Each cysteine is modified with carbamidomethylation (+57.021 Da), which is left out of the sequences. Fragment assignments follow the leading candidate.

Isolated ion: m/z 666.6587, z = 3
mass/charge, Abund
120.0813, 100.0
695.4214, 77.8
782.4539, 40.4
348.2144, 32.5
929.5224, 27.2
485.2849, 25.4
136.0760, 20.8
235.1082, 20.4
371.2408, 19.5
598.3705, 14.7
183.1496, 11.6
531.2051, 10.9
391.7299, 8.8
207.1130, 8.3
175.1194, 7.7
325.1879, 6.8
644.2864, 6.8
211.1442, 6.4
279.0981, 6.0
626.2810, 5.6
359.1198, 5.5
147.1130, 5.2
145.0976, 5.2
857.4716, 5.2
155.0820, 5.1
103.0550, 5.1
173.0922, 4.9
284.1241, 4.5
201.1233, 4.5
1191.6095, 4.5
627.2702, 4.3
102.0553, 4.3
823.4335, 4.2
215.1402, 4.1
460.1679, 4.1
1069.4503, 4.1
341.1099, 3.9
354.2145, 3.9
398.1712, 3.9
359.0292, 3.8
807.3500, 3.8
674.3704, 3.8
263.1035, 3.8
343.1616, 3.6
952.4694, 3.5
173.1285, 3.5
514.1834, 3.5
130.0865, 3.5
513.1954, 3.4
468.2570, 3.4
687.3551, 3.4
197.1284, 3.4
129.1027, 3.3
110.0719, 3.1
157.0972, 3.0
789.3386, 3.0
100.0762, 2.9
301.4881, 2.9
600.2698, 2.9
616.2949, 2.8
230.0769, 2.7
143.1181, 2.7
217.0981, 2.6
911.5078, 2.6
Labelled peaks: 175.1194 [y1 +R], 371.2408 [y3 +PV], 485.2849 [y4 +N], 598.3705 [y5 +L], 695.4214 [y6 +P], 348.2144 [y6²⁺], 782.4539 [y7 +S], 391.7299 [y7²⁺], 929.5224 [y8 +F], 1191.6095 [y10 +N(deam)F], 173.0922 [b2 +AT], 531.2051 [b5 +END], 644.2864 [b6 +I], 807.3500 [b7 +Y], 1069.4503 [b9 +N(deam)F], 354.2145 [y3-NH3], 468.2570 [y4-NH3], 911.5078 [y8-H2O], 155.0820 [b2-H2O], 284.1241 [b3-H2O], 398.1712 [b4-H2O], 513.1954 [b5-H2O], 514.1834 [b5-NH3], 626.2810 [b6-H2O], 789.3386 [b7-H2O], 145.0976 [a2], 616.2949 [a6], 183.1496 [internal-PL-CO], 197.1284 [internal-PV], 207.1130 [internal-FS-CO], 211.1442 [internal-PL], 217.0981 [internal-FS-H2O], 230.0769 [internal-ND], 235.1082 [internal-FS], 263.1035 [internal-N(deam)F], 279.0981 [internal-YN(deam)], 325.1879 [internal-PLN], 341.1099 [internal-END-H2O], 343.1616 [internal-NDI], 359.1198 [internal-END], 460.1679 [internal-TEND], 102.0553 [E immonium], 120.0813 [F immonium], 136.0760 [Y immonium]
Call: ATENDIYN(deam)FFSPLNPVR
Probability: 0.95
Alternatives: none in contention
Elemental formula: C91H132N22O29
Theoretical neutral mass: 1996.9531 Da
Cleavages seen: 11 of 16
Precursor neutral mass: 1996.954 Da
Residues the ladder does not order: A1-T2, E3-D5, N8-F9, P15-V16

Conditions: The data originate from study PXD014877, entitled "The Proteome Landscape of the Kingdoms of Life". A survey of the proteomes of about 100 taxonomically diverse organisms from all kingdoms of life (bacteria, archaea, protists, fungi, plants, animals), measured with one standardized workflow using a microstructured chromatography column. Eukaryotic digests were split into 8 high-pH reversed-phase fractions, while prokaryotes were measured as single runs. The data are used to compare proteome composition across species and to train peptide property prediction. The sample: organism: Gallus gallus; fraction: high-pH fraction 7. The enzyme used for digestion was trypsin. Measured on Q Exactive (HCD).